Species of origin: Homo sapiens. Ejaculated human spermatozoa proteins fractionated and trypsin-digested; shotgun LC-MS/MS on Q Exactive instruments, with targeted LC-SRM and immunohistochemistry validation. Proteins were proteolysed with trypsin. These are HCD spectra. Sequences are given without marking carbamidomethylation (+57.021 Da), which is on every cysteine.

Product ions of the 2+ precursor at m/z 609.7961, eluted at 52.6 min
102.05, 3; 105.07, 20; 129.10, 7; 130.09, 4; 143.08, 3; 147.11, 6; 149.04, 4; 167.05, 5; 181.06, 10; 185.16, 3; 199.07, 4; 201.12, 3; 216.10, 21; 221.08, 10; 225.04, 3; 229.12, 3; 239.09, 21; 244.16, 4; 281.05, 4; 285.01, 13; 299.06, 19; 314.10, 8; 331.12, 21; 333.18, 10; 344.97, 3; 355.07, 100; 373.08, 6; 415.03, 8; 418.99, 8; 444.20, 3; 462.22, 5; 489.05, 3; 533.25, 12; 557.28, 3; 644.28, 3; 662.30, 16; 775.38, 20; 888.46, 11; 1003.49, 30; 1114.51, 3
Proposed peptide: SQDLLEAEGEK
How sure: 99%
PTMs: none
Elemental formula: C50H83N13O22
Monoisotopic mass: 1217.5776 Da
Mass error: +0.1 ppm
Protein match: Maestro heat-like repeat-containing protein family member 7 (MROH7, Q68CQ1)
Protein positions: 445-455
Taxon: Homo sapiens
Observed mass: 1217.578 Da
Residues the ladder does not order: S1-Q2, G9-E10
Peak identities:
147.11 y1+
333.18 y3+
462.22 y4+
533.25 y5+
662.30 y6+
775.38 y7+
888.46 y8+
1003.49 y9+
216.10 b2+
331.12 b3+
444.20 b4+
129.10 y1-H2O+
130.09 y1-NH3+
644.28 y6-H2O+
1114.51 y10-NH3+
557.28 y10-H2O++
199.07 b2-NH3+
314.10 b3-NH3+
201.12 internal DL-CO
229.12 internal DL
102.05 imm(E)